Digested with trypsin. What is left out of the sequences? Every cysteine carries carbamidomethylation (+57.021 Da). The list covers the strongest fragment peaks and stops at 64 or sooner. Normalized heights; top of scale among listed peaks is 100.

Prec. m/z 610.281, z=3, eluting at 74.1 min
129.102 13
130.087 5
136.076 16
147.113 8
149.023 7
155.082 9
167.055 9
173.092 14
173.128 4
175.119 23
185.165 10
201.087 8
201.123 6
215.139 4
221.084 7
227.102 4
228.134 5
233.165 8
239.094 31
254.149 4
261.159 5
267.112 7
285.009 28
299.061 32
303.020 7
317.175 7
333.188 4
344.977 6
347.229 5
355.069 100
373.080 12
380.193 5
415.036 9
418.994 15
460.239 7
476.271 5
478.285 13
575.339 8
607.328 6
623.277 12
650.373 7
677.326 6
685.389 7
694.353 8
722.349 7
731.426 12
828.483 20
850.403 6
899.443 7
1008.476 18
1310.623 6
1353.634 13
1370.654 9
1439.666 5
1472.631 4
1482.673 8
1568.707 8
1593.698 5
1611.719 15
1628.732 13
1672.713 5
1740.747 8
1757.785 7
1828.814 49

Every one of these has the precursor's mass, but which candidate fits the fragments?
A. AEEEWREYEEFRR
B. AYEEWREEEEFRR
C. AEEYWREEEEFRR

Candidate A. The counts of b and y ions that match are 8 for A, 4 for B and 6 for C.

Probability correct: 0.99
Annotation: 175.12 is y(1), 478.29 is y(3), 607.33 is y(4), 899.44 is y(6), 1370.65 is y(9), 1628.73 is y(11), 1757.79 is y(12), 201.09 is b(2), 1353.63 is y(9)-NH3, 677.33 is y(9)-NH3++, 1482.67 is y(10)-NH3, 1611.72 is y(11)-NH3, 1740.75 is y(12)-NH3, 173.09 is a(2), 1828.81 is p, 136.08 is imm Y